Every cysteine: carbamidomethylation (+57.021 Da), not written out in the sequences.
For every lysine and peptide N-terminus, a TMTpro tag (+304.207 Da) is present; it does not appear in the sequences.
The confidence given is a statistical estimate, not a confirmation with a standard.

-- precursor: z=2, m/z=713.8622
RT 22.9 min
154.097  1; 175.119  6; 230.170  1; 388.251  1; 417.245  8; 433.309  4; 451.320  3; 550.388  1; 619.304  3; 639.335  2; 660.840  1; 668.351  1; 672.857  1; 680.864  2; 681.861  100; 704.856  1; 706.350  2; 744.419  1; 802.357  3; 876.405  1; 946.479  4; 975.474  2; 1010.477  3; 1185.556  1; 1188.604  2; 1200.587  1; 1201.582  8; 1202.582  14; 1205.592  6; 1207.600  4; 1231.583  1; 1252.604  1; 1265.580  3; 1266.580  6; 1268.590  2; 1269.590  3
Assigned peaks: 175.119 -> y1, 417.245 -> y3, 619.304 -> y5, 876.405 -> y7, 975.474 -> y8, 1010.477 -> b6, 1252.604 -> b8, 744.419 -> b4-CH4SO, 946.479 -> b6-CH4SO, 1188.604 -> b8-CH4SO, 681.861 -> p-CH4SO^2, 704.856 -> p-H2O^2
ID: M(ox)VQESDLER
Est. probability: 0.90
Other contenders: none close
Modifications: oxidation on M1 | Theoretical neutral mass: 1425.7094 Da | Matched intensity: 65% | Protein: Alpha-1,3/1,6-mannosyltransferase ALG2 (Alg2, Q9DBE8) | Protein positions: 287-295 | Measured neutral mass: 1425.710 Da | Order not fixed by the main ion series: Q3-E4, S5-D6, L7-E8

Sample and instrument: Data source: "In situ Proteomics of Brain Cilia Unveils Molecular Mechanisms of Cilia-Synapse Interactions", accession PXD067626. The biological material was derived from Mus musculus. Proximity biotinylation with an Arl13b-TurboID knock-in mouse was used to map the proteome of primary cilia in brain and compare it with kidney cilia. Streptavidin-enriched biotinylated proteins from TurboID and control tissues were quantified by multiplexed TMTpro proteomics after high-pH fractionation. Proteins were cut into peptides with trypsin. Frag. method: HCD.